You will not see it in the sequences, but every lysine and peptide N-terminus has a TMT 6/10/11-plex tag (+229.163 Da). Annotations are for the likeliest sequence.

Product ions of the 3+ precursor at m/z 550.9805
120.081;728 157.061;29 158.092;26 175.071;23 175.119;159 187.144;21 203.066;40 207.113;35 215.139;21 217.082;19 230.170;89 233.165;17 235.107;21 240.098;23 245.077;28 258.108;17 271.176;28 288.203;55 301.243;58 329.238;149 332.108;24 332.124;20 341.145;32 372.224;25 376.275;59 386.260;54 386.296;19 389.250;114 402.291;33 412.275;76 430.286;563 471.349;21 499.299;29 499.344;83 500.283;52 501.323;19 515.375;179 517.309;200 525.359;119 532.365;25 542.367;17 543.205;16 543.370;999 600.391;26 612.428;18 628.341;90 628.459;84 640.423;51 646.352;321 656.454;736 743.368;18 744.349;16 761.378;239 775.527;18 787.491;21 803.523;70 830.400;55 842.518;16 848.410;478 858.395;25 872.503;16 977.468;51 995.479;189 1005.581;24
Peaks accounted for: 543.370 b3; 656.454 b4; 120.081 imm. F; 430.286 b2; 848.410 y7; 646.352 y5; 761.378 y6; 517.309 y4; 995.479 y8; 515.375 a3; 175.119 y1; 329.238 b1; 525.359 b3-H2O; 389.250 y3; 628.341 y5-H2O; 230.170 tag ion; 628.459 a4; 412.275 b2-H2O; 803.523 b5; 301.243 a1; 830.400 y7-H2O; 288.203 y2; 500.283 y4-NH3; 977.468 y8-H2O; 203.066 internal SD; 207.113 internal FS-CO; 402.291 a2; 499.299 y4-H2O; 245.077 internal DE; 271.176 y2-NH3; 158.092 y1-NH3; 372.224 y3-NH3; 332.108 internal SDE; 1005.581 b7; 175.071 internal SD-CO; 240.098 internal EQ-H2O; 187.144 internal TL-CO; 235.107 internal FS; 215.139 internal TL; 217.082 internal DE-CO; 743.368 y6-H2O; 775.527 a5; 258.108 internal EQ; 744.349 y6-NH3
Peptide: VTLLFSDEQTLR, 99%
PTMs: only the fixed ones
Elemental formula: C71[13C]4H124N17[15N]O23
Calculated mass: 1649.9191 Da
Intensity explained: 92%
Backbone bonds with an ion: 11 of 11
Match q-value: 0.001
Precursor neutral mass: 1649.920 Da
Order taken from the database: none

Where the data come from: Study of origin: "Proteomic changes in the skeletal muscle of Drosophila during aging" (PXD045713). This one is from Drosophila melanogaster. Recorded for this sample: run type: fraction series; strain: w1118; material: thorax (skeletal muscle), male; mixed conditions: age 1 week and 8 weeks; fraction: 7. Protease used: trypsin. Instrument and fragmentation method: Orbitrap Fusion, HCD.